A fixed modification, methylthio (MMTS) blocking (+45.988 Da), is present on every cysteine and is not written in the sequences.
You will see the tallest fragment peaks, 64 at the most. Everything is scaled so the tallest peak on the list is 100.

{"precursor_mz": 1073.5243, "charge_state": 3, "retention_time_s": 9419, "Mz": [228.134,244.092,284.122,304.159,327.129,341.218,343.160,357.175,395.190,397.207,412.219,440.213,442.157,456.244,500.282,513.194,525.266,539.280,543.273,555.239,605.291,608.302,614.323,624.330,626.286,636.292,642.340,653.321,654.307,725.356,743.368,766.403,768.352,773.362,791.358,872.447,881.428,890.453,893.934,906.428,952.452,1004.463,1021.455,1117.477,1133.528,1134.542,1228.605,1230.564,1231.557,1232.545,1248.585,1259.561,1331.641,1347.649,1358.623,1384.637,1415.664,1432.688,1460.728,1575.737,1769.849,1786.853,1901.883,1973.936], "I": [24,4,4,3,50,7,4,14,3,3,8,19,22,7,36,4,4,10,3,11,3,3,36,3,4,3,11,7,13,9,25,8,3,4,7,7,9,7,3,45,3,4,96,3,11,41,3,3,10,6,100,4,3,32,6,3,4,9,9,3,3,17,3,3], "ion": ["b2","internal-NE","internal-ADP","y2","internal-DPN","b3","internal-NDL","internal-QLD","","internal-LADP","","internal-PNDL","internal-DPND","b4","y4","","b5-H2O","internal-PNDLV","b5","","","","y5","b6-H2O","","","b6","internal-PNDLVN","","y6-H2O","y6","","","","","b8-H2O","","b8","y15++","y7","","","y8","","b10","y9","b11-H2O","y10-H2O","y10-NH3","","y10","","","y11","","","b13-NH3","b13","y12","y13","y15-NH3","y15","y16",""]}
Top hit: VQLDSVTFNELADPNDLVNIDYENPVER (0.99)
Mods: none
Molecular formula: C140H216N36O51
Backbone bonds with an ion: 20 of 27
Taxon: Saccharomyces cerevisiae
Residues the ladder does not order: V1-Q2, T7-F8, N9-E10, L11-A12, P14-N15, P25-V26, E27-R28

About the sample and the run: The sample was sourced from Saccharomyces cerevisiae. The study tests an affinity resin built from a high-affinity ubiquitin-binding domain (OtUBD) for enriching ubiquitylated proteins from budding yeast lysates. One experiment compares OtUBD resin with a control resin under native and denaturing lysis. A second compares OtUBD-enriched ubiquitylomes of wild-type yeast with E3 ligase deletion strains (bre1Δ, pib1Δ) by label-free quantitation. Recorded for this sample: material: whole cell lysate, affinity pulldown eluate; medium: YPD; time: mid-exponential phase. Digestion enzyme: trypsin. Measurements were performed with Q Exactive as the instrument.